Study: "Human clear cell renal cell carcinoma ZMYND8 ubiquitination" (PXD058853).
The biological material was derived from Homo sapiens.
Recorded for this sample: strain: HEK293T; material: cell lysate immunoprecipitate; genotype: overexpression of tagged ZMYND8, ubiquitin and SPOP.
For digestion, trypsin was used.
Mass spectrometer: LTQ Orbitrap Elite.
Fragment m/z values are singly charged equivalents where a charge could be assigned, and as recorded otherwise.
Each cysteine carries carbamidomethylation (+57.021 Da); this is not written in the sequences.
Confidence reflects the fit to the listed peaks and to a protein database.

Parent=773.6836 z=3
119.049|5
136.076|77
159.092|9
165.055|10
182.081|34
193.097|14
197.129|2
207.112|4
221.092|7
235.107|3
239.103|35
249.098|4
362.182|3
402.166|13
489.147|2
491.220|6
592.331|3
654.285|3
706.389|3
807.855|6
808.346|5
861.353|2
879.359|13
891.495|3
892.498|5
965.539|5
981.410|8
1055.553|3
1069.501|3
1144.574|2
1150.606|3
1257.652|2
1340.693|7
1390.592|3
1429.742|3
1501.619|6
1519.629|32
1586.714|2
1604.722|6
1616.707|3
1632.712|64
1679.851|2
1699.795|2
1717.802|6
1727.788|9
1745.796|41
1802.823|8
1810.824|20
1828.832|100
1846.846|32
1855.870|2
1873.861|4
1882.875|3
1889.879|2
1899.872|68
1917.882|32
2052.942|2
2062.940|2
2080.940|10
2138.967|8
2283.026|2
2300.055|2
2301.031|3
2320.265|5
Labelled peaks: 182.081 y1; 239.103 y2; 402.166 y3; 489.147 b4; 879.359 b7; 1390.592 b12; 1519.629 b13; 1632.712 b14; 1745.796 b15; 1846.846 b16; 1917.882 b17; 2080.940 b18; 221.092 y2-H2O; 861.353 b7-H2O; 1501.619 b13-H2O; 807.855 b14-H2O++; 808.346 b14-NH3++; 1727.788 b15-H2O; 1828.832 b16-H2O; 1899.872 b17-H2O; 2062.940 b18-H2O; 1604.722 a14; 1717.802 a15; 1889.879 a17; 2052.942 a18; 207.112 internal AY-CO; 235.107 internal AY; 136.076 imm. Y
Interpretation: EDEDPHRPPTSEELLTAYGY
Confidence in the match: near certain
Other possibilities: none found
Mods: none
Chemical formula: C101H147N25O38
Precursor error: -2.1 ppm
Matched intensity: 78%
Bonds covered: 10 of 19
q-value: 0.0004
Protein match: Large subunit GTPase 1 homolog (LSG1, Q9H089)
Protein positions: 496-515
Organism: Homo sapiens
Measured neutral mass: 2318.029 Da
Termini: one end was not made by the enzyme
Order not fixed by the main ion series: E1-D4, P5-R7, P8-E12